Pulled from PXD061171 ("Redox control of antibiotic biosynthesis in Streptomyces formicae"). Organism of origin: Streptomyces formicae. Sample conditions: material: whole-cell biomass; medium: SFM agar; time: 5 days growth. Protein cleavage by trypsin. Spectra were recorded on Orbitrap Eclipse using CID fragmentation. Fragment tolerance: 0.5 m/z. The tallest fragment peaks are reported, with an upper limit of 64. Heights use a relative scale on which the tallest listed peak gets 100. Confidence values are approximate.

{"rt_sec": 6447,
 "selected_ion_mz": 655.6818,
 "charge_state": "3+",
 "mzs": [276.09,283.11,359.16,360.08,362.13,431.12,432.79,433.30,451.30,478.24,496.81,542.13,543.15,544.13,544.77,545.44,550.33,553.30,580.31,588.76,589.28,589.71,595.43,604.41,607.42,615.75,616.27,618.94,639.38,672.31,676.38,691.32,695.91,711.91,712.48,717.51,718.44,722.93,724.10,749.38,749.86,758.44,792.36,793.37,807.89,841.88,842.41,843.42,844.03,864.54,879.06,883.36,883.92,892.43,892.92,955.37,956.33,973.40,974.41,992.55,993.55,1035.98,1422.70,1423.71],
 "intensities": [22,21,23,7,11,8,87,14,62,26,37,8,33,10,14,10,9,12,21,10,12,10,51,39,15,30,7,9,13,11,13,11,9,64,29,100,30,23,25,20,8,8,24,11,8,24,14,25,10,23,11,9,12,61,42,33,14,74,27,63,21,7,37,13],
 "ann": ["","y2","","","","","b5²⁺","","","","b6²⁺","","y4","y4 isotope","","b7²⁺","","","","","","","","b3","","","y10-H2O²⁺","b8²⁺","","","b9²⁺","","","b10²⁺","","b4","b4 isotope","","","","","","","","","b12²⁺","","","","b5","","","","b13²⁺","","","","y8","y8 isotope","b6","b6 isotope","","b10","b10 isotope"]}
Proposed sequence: [TMTpro]-VTVLFQPFDAPYTY (strong, 90%)
Formula: C90[13C]7H138N16[15N]2O25
Precursor mass error: -1.0 ppm
Intensity explained: 52%
Cleavages seen: 10 of 13
Measured neutral mass: 1964.024 Da
Specificity: one end was not made by the enzyme
Residues whose order the peaks leave open: V1-V3, P11-Y12